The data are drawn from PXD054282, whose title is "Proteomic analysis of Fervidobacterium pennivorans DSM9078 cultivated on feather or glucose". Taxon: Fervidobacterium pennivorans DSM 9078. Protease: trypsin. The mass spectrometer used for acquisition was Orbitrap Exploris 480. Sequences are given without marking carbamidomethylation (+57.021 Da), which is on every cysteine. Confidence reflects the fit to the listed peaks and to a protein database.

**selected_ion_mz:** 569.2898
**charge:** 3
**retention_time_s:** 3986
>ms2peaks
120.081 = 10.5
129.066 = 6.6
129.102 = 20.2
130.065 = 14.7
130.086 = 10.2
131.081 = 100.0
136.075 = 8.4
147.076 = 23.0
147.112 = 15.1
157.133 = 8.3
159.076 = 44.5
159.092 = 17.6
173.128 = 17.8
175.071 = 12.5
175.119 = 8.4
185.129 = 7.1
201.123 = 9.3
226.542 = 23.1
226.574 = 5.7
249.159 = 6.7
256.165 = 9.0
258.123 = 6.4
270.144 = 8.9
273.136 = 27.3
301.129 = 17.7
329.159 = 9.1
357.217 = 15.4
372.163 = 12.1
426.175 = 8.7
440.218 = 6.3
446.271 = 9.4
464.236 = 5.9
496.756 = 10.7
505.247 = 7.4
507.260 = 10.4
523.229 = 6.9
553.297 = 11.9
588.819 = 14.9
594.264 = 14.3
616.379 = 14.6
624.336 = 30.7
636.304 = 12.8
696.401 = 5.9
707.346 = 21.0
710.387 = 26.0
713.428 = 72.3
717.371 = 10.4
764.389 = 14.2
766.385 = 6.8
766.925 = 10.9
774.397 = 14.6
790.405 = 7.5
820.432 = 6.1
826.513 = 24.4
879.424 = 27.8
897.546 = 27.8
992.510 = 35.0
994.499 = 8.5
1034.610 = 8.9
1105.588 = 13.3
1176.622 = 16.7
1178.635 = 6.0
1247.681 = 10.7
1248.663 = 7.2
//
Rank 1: SANWAAILDKETCVK, 0.99
Calculated monoisotopic mass: 1704.8505 Da
Precursor error: -1.7 ppm
Share of listed intensity explained: 53%
Bonds covered: 11 of 14
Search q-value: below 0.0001
From protein: ABC-type dipeptide transport system, periplasmic component (Ferpe_0761, H9UBI5)
Location: 209-223
Measured neutral mass: 1704.848 Da
Stretches of unproven order: S1-A2, T12-V14
Labelled peaks: 147.112 -> y1; 507.260 -> y4; 636.304 -> y5; 764.389 -> y6; 879.424 -> y7; 440.218 -> y7++; 992.510 -> y8; 496.756 -> y8++; 1105.588 -> y9; 553.297 -> y9++; 1176.622 -> y10; 588.819 -> y10++; 1247.681 -> y11; 624.336 -> y11++; 717.371 -> y12++; 774.397 -> y13++; 159.076 -> b2; 129.102 -> y1-H2O; 130.086 -> y1-NH3; 131.081 -> a2; 157.133 -> internal-AI-CO; 185.129 -> internal-AI; 256.165 -> internal-AAI; 258.123 -> internal-WA; 273.136 -> internal-NW-CO; 301.129 -> internal-NW; 329.159 -> internal-WAA; 372.163 -> internal-ANW; 159.092 -> immonium W